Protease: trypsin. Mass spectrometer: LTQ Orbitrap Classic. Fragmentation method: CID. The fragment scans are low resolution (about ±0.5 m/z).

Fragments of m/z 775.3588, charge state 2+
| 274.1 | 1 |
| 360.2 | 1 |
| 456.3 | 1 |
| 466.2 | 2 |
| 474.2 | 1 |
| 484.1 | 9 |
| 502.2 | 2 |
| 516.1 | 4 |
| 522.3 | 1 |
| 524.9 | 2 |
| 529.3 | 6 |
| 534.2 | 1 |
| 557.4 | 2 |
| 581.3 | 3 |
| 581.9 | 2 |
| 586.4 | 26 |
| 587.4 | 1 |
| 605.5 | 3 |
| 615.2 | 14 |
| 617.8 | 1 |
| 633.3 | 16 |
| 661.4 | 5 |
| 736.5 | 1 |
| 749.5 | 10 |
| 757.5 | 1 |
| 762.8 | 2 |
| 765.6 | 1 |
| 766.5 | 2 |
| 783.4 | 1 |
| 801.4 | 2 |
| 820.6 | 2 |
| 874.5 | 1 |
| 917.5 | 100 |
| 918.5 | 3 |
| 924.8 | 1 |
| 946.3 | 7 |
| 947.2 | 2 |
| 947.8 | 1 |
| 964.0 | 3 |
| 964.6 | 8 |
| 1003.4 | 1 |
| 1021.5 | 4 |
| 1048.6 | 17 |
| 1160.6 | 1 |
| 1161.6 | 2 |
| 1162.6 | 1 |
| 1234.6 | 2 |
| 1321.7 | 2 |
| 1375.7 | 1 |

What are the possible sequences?
EVSWMPAYGPEQR
Chance of being right: 99%

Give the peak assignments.
917.5 y8 | 586.4 y5 | 1048.6 y9 | 633.3 b5 | 615.2 b5-H2O | 749.5 y6 | 484.1 b4-H2O | 964.6 b8 | 529.3 y4 | 661.4 y11++ | 1021.5 b9 | 918.5 y8 isotope | 605.5 a5 | 801.4 b7 | 1234.6 y10 | 502.2 b4 | 524.9 y9++ | 1321.7 y11 | 783.4 b7-H2O | 587.4 y5 isotope | 1375.7 b12

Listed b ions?
b4, b5, b7, b8, b9 and b12.

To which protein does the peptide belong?
2-oxoacid:acceptor oxidoreductase family protein (GAO51_17985, A0A1H7TJK4), residues 32 to 44; number of other genes with the same peptide: 1.